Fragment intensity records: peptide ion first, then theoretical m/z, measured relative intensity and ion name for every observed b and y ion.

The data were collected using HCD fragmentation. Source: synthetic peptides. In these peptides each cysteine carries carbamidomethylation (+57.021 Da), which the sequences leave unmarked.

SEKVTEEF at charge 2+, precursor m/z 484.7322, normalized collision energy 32
BEGIN PEAKS
166.086[100%] y1
217.082[10%] b2
345.177[5%] b3
444.245[19%] b4
545.293[10%] b5
674.336[17%] b6
752.383[14%] y6
803.378[11%] b7
END PEAKS

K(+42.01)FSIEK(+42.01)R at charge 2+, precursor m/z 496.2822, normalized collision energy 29
BEGIN PEAKS
175.119[10%] y1
318.181[21%] b2
345.224[15%] y2
405.213[16%] b3
474.267[29%] y3
587.351[16%] y4
674.383[100%] y5
821.452[36%] y6
END PEAKS

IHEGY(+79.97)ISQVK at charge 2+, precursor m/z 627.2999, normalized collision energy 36
BEGIN PEAKS
147.113[36%] y1
246.181[22%] y2
251.150[100%] b2
374.240[9%] y3
380.193[31%] b3
437.214[2%] b4
440.684[3%] b7 2+
461.272[26%] y4
570.758[100%] y9 2+
574.356[7%] y5
680.244[29%] b5
793.328[17%] b6
817.386[2%] y6
874.407[50%] y7
1003.450[32%] y8
1008.419[10%] b8
1140.509[3%] y9
END PEAKS

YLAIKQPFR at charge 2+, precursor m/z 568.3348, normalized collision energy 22
BEGIN PEAKS
175.119[8%] y1
277.155[43%] b2
338.200[5%] y5 2+
348.192[54%] b3
394.742[6%] y6 2+
419.240[27%] y3
430.261[100%] y7 2+
461.276[19%] b4
486.803[24%] y8 2+
547.299[48%] y4
589.371[6%] b5
675.394[56%] y5
717.429[13%] b6
788.478[25%] y6
859.515[48%] y7
961.551[4%] b8
972.599[1%] y8
END PEAKS

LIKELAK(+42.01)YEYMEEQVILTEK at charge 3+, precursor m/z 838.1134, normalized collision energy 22
BEGIN PEAKS
147.113[8%] y1
227.175[7%] b2
276.155[16%] y2
377.203[75%] y3
480.274[5%] y8 2+
490.287[74%] y4
544.795[7%] y9 2+
565.826[53%] b9 2+
597.397[6%] b5
603.371[58%] y5
610.316[18%] y10 2+
647.358[43%] b10 2+
668.434[17%] b6
691.847[27%] y11 2+
702.440[34%] y6
712.878[26%] b11 2+
777.400[34%] b12 2+
830.498[38%] y7
841.921[24%] b13 2+
905.950[37%] b14 2+
922.953[5%] y14 2+
955.484[50%] b15 2+
959.541[58%] y8
1001.603[20%] b8
1012.026[29%] b16 2+
1068.568[22%] b17 2+
1088.583[100%] y9
1130.646[40%] b9
1143.582[23%] y18 2+
1219.624[57%] y10
1382.687[49%] y11
END PEAKS